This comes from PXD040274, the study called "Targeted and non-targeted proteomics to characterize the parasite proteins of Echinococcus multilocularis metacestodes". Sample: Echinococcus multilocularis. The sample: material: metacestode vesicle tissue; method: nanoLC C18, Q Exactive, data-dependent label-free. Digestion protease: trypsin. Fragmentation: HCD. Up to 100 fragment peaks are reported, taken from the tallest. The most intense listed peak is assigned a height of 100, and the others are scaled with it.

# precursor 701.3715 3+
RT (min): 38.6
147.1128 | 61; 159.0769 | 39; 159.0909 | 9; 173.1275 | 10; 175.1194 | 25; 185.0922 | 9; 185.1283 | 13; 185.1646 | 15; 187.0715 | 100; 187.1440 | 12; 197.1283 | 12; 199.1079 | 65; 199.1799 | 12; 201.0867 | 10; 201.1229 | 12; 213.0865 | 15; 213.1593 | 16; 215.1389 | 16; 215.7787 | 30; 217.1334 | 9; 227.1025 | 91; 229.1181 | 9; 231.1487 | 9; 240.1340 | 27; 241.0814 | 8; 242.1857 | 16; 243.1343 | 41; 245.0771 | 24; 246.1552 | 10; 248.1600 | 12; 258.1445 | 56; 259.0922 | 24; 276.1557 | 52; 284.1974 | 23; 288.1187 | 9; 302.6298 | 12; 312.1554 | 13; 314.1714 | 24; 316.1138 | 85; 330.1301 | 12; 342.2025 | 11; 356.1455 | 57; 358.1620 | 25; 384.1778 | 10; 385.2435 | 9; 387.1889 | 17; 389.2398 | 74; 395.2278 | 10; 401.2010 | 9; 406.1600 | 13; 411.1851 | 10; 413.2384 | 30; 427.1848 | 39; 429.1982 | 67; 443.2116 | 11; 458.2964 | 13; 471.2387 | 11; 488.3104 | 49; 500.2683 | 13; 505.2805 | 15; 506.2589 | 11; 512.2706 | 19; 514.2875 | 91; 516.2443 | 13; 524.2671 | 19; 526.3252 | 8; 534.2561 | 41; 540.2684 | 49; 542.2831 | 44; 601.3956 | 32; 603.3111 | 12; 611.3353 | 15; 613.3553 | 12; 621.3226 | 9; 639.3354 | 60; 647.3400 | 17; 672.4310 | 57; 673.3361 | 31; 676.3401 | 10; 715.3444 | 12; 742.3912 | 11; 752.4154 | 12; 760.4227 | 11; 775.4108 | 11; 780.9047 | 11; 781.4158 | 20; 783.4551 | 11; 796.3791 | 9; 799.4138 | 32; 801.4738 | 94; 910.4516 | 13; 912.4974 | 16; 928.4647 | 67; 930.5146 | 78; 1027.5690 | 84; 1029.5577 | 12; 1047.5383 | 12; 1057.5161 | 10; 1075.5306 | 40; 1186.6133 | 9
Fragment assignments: 147.1128: y1, 159.0769: a2, 185.1283: internal AL, 185.1646: internal LV-CO, 187.0715: b2, 199.1079: internal PE-CO, 201.0867: internal EA, 213.1593: internal LV, 215.1389: internal EL-CO, 227.1025: internal PE, 241.0814: internal EE-H2O, 242.1857: internal LK, 243.1343: internal EL, 245.0771: internal DE, 258.1445: y2-H2O, 259.0922: internal EE, 276.1557: y2, 284.1974: internal ALV, 288.1187: a3, 314.1714: internal EAL, 316.1138: b3, 330.1301: internal EEA, 342.2025: internal VIE, 356.1455: internal PEE, 358.1620: internal DEL, 387.1889: internal KEE, 389.2398: y3, 401.2010: a4, 406.1600: internal EEF, 411.1851: b4-H2O, 413.2384: internal EALV, 427.1848: internal PEEA, 429.1982: b4, 443.2116: internal EEAL, 488.3104: y4, 500.2683: internal LKEE, 505.2805: y9-H2O 2+, 514.2875: y9 2+, 524.2671: b5-H2O, 534.2561: internal KEEF, 540.2684: internal PEEAL, 542.2831: b5, 601.3956: y5, 639.3354: internal PEEALV, 672.4310: y6, 780.9047: y13 2+, 781.4158: b7-H2O, 783.4551: y7-H2O, 799.4138: b7, 801.4738: y7, 910.4516: b8-H2O, 912.4974: y8-H2O, 928.4647: b8, 930.5146: y8, 1027.5690: y9, 1047.5383: a9, 1057.5161: b9-H2O, 1075.5306: b9
Possible peptides:
1) ADELLKEEFPEEALVIEK 99%
Chemical formula: C95H152N20O33
Calculated monoisotopic mass: 2101.0831 Da
Matched intensity: 80%
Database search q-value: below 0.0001
Protein match: Spectrin alpha actinin (EmuJ_000151600, A0A087VZH0)
Protein's organism: Echinococcus multilocularis
Neutral mass: 2101.093 Da